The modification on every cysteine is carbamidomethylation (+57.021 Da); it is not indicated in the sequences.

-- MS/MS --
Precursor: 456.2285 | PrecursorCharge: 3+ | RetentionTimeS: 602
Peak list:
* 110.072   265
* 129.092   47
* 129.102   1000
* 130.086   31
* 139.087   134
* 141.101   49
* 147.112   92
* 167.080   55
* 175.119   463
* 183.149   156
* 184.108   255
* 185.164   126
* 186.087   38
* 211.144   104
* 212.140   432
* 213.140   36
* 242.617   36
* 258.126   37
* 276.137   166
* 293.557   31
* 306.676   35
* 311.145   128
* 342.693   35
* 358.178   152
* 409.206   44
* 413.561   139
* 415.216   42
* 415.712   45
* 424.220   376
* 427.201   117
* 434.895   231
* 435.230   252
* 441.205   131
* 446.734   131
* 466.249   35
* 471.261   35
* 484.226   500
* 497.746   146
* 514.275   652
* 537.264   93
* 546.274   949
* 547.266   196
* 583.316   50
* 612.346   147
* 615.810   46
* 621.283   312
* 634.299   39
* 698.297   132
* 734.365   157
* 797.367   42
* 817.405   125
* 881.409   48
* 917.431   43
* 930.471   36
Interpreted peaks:
175.12 y1 +R
427.20 y3 +HD
484.23 y4 +G
242.62 y4++
621.28 y5 +H
311.15 y5++
734.37 y6 +L
881.41 y7 +M[Oxidation]
441.21 y7++
497.75 y8++ +L
546.27 y9++ +P
276.14 b2 +M[Oxidation]K
817.41 y7-CH4SO
409.21 y7-CH4SO++
514.28 y9-CH4SO++
537.26 y9-H2O++
212.14 b2-CH4SO
258.13 b2-H2O
434.90 precursor-CH4SO+++
358.18 internal-PLM[Oxidation]
471.26 internal-PLM[Oxidation]L
110.07 imm. H
435.23 precursor-CH4SO+++ isotope
Call: M[Oxidation]KPLM[Oxidation]LHGHDR 99%
Matched intensity: 60%
From protein: Eukaryotic translation initiation factor 3 subunit I (A0A7M7T8S0)
Observed mass: 1365.664 Da
Order not fixed by the main ion series: M1-K2, H9-D10

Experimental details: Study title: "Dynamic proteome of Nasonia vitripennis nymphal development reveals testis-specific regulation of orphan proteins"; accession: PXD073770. Biological source: Nasonia vitripennis. The digest was prepared with trypsin. The measurements were made on Q Exactive HF.